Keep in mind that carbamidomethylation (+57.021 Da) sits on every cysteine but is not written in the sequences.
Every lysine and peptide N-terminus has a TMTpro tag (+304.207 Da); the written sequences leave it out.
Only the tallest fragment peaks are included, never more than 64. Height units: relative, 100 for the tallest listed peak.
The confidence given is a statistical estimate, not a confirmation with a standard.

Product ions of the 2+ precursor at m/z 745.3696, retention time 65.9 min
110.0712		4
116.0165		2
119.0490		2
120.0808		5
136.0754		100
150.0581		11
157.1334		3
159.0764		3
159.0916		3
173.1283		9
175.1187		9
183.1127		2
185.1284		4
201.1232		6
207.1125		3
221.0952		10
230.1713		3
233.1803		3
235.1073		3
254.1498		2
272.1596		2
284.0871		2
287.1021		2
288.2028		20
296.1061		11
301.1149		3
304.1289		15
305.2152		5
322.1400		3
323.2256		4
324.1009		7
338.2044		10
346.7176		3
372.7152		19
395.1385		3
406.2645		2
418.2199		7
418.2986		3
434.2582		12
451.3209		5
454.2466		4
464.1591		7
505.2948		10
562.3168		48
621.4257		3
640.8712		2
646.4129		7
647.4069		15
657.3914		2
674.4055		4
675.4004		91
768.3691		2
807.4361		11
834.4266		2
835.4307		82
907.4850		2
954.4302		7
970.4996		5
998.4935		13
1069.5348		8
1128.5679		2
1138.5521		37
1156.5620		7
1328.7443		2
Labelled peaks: 150.0581 y1 +M; 221.0952 y2 +A; 434.2582 b1 +E; 505.2948 b2 +A; 562.3168 b3 +G; 675.4004 b4 +I; 835.4307 b5 +C; 998.4935 b6 +Y; 1069.5348 b7 +A; 1156.5620 b8 +S; 657.3914 b4-H2O; 1138.5521 b8-H2O; 406.2645 a1; 647.4069 a4; 807.4361 a5; 970.4996 a6; 1128.5679 a8; 157.1334 internal-IA-CO; 159.0764 internal-AS; 173.1283 internal-SI-CO; 183.1127 internal-SI-H2O; 185.1284 internal-IA; 201.1232 internal-SI; 207.1125 internal-YA-CO; 235.1073 internal-YA; 254.1498 internal-ASI-H2O; 272.1596 internal-ASI; 296.1061 internal-CY-CO; 304.1289 internal-YAS-H2O; 322.1400 internal-YAS; 324.1009 internal-CY; 395.1385 internal-CYA; 136.0754 Y immonium; 305.2152 intact tag
Candidate: EAGICYASIAM, probability 99%
Modifications: only the fixed ones | Chemical formula: C58[13C]7H105N13[15N]2O20S2 | Explained intensity: 79% | Bonds covered: 10 of 10 | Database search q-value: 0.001 | From protein: S-methyl-5'-thioadenosine phosphorylase (MTAP, Q13126) | Protein positions: 207-217 | Protein's organism: Homo sapiens | Observed mass: 1488.725 Da | Specificity: one end was not made by the enzyme

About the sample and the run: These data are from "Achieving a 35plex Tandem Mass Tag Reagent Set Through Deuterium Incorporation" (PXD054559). Origin (species): Homo sapiens. Recorded for this sample: material: cells. Digestion protease: trypsin. Fragmentation method: HCD.